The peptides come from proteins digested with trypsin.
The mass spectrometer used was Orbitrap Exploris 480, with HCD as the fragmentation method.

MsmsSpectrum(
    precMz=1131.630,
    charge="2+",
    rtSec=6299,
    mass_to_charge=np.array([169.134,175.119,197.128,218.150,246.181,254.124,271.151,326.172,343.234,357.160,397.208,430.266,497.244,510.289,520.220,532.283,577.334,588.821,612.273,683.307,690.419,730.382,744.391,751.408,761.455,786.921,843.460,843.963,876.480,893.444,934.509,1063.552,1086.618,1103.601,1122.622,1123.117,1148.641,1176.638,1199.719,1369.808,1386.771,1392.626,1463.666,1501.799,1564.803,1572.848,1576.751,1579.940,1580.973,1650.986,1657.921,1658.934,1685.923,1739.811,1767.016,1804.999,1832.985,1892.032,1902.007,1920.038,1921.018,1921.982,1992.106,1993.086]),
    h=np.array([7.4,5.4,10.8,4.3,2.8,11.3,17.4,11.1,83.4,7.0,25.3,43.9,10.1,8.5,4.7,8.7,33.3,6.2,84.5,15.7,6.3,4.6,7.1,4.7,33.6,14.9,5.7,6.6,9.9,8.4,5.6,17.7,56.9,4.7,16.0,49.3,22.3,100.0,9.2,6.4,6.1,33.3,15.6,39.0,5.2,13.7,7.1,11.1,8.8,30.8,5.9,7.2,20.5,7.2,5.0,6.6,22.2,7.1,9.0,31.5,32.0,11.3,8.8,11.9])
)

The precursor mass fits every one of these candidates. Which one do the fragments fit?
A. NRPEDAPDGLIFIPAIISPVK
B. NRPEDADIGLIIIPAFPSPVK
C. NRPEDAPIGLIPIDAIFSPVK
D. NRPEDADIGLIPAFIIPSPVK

C (NRPEDAPIGLIPIDAIFSPVK). Matching b and y ions: 12 for A, 12 for B, 29 for C and 12 for D.

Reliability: secure, 99%
Peak assignments: b11 = 1176.64, b5 = 612.27, y3 = 343.23, y10 = 1086.62, precursor-NH3(2+) = 1123.12, y4 = 430.27, b14 = 1501.80, y7 = 761.46, y5 = 577.33, y16 = 1650.99, internal DAPI = 397.21, a11 = 1148.64, b17 = 1832.99, b16 = 1685.92, b10 = 1063.55, b2 = 271.15, precursor-H2O(2+) = 1122.62, b6 = 683.31, b15(2+) = 786.92, b15 = 1572.85, b2-NH3 = 254.12, internal PID = 326.17, y15 = 1579.94, internal PV = 197.13, b4 = 497.24, y8 = 876.48, b18-H2O = 1902.01, y19 = 1992.11, b10(2+) = 532.28, internal PIDAI = 510.29, b8 = 893.44, internal PV-CO = 169.13, a16 iso1 = 1658.93, b16(2+) iso1 = 843.96, a17 = 1805.00, y13 = 1369.81, y6 = 690.42, b11(2+) = 588.82, b13 = 1386.77, a16 = 1657.92, b16(2+) = 843.46, b14(2+) = 751.41, y2 = 246.18